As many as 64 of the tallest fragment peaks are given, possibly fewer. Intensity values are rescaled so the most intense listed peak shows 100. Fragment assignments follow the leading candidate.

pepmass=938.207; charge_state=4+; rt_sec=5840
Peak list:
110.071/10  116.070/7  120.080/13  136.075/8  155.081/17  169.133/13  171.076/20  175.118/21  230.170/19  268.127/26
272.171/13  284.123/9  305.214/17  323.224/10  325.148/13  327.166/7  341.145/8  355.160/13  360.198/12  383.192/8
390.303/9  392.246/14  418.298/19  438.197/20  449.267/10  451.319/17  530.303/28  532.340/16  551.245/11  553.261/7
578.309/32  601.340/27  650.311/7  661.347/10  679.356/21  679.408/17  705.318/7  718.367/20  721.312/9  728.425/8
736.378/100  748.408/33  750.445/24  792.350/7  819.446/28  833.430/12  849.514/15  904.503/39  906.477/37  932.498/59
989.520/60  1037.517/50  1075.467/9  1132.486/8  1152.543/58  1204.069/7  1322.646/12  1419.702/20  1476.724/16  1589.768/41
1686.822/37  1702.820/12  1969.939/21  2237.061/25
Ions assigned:
175.118,y1
360.198,y3
530.303,y5
601.340,y6
748.408,y7
819.446,y8
906.477,y9
1037.517,y10
1152.543,y11
1322.646,y13
1419.702,y14
1476.724,y15
1589.768,y16
1686.822,y17
1969.939,y20
2237.061,y23
1204.069,y25^2
392.246,b1
449.267,b2
578.309,b3
679.356,b4
736.378,b5
833.430,b6
932.498,b7
989.520,b8
661.347,b4-H2O
718.367,b5-H2O
904.503,a7
155.081,internal-GP
171.076,internal-P[+15.9949]G
268.127,internal-GPP[+15.9949]
284.123,internal-P[+15.9949]GP[+15.9949]
325.148,internal-GPP[+15.9949]G
341.145,internal-GP[+15.9949]P[+15.9949]G
355.160,internal-PP[+15.9949]GS
383.192,internal-PGID
438.197,internal-P[+15.9949]GP[+15.9949]PG
551.245,internal-P[+15.9949]GP[+15.9949]PGP[+15.9949]
553.261,internal-P[+15.9949]GPGID
120.080,imm(F)
305.214,intact tag
Call: [+304.2071]-SGETGPVGPP[+15.9949]GSP[+15.9949]GP[+15.9949]PGP[+15.9949]P[+15.9949]GPP[+15.9949]GPGIDMSAFAGLGQR
Confidence: 20%
Next best: [+304.2071]-SGETGPVGP[+15.9949]PGSP[+15.9949]GPP[+15.9949]GP[+15.9949]P[+15.9949]GPP[+15.9949]GPGIDMSAFAGLGQR, probability 20%; [+304.2071]-SGETGPVGP[+15.9949]PGSP[+15.9949]GP[+15.9949]P[+15.9949]GPP[+15.9949]GPP[+15.9949]GPGIDMSAFAGLGQR, probability 10%; [+304.2071]-SGETGPVGP[+15.9949]P[+15.9949]GSP[+15.9949]GPPGP[+15.9949]P[+15.9949]GPP[+15.9949]GPGIDMSAFAGLGQR, probability 5%; anything else, probability 45%

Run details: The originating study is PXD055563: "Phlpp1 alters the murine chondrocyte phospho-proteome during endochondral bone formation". The sample was obtained from Mus musculus. The sample: material: chondrocytes; extract: total protein (unenriched); fraction: 01. Digest: trypsin. MS/MS acquired on Orbitrap Fusion Lumos.